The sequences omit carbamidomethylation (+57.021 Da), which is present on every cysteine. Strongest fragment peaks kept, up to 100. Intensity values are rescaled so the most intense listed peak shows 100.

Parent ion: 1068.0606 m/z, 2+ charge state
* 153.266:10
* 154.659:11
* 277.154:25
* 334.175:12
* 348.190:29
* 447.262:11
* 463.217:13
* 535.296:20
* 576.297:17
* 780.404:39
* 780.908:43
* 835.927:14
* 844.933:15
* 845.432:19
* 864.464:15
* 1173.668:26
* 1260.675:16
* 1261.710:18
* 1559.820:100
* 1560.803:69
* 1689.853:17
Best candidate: IYAVEPSDSPVLSGGKPGPHK
Confidence: 90%
Mods: none
Elemental formula: C96H151N25O30
Error: +0.4 ppm
Cleavages seen: 7 of 20
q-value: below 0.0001
Protein: Cysteine synthase (BATR1942_18975, A0ABN3ZKM5)
Protein positions: 200-220
Precursor neutral mass: 2134.107 Da
Peak identities: 277.15 [b2], 334.18 [internal YAV], 348.19 [b3], 447.26 [b4], 463.22 [internal YAVE], 535.30 [y5], 576.30 [b5], 780.40 [y16^2], 780.91 [y16^2+i], 835.93 [y17-H2O^2], 844.93 [y17^2], 845.43 [y17^2+i], 864.46 [y9], 1173.67 [y12], 1559.82 [y16]

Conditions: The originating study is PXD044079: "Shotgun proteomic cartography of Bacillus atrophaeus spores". The origin of the sample is Bacillus atrophaeus ATCC 9372. Proteolysis was carried out with trypsin. MS instrument: Q Exactive HF.